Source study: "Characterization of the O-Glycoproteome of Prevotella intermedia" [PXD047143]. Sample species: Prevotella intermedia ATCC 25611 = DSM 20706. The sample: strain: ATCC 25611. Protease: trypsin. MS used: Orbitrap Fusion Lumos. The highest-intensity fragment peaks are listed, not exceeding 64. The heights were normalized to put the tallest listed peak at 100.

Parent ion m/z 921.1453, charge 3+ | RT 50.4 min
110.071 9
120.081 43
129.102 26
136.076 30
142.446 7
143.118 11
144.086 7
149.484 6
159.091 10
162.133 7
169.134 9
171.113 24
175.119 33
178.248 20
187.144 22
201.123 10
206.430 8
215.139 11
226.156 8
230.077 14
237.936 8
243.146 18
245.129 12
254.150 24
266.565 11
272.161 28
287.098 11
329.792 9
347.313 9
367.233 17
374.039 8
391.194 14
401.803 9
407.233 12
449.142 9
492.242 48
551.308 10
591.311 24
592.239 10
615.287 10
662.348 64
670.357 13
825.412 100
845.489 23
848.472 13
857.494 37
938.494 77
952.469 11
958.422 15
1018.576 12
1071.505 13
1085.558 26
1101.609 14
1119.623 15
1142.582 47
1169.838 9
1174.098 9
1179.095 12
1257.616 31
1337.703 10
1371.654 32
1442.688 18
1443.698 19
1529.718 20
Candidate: VATINKPFFTLSANN(deam)GFLYAVTTDR (confidence 0.98)
Modified residues: deamidation on N15
Elemental formula: C127H193N31O38
Monoisotopic mass: 2760.4123 Da
Precursor mass error: +0.6 ppm
Bonds covered: 17 of 24
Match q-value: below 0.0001
Peak identities:
ion	m/z
y1	175.119
y3	391.194
y4	492.242
y5	591.311
y6	662.348
y7	825.412
y8	938.494
y9	1085.558
y10	1142.582
y11	1257.616
y12	1371.654
y13	1442.688
y14	1529.718
b2	171.113
b3	272.161
b9	1018.576
b10	1119.623
b3-18	254.150
b4-18	367.233
b10-18	1101.609
b10-18^2+	551.308
a2	143.118
TI-28 internal	187.144
LS internal	201.123
TI internal	215.139
KP internal	226.156
NN(deam) internal	230.077
NK internal	243.146
PF internal	245.129
NN(deam)G internal	287.098
immonium F	120.081
immonium Y	136.076
y13 iso1	1443.698